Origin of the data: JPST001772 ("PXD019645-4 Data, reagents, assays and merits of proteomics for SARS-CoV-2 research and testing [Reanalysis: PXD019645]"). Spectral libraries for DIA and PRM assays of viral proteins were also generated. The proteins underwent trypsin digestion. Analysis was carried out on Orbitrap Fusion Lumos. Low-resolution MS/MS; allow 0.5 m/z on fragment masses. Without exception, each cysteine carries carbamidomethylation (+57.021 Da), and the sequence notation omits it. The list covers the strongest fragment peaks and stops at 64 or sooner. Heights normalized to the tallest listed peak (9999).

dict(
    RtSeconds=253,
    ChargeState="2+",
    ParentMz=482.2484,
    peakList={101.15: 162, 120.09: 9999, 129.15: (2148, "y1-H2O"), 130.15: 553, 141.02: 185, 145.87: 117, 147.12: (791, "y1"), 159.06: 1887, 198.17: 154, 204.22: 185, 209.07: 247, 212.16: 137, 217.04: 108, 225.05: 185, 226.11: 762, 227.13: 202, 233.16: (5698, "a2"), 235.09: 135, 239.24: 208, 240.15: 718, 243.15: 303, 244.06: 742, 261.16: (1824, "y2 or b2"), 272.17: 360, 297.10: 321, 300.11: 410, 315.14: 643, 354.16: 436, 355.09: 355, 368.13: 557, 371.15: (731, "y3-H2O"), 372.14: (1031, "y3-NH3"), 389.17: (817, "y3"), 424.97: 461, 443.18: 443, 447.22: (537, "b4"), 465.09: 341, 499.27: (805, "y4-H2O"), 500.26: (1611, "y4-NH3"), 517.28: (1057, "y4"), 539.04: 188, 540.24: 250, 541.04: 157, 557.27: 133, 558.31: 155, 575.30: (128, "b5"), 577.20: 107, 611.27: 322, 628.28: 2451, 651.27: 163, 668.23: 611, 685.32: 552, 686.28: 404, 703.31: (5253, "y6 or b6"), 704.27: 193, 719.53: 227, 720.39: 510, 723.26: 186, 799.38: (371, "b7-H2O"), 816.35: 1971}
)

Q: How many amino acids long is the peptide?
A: The peptide has 8 residues.

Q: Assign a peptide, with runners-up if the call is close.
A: YPVSQQNK
P(correct): 99%

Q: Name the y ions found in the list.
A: y1, y3 and y4.

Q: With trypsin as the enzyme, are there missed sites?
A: Zero missed sites.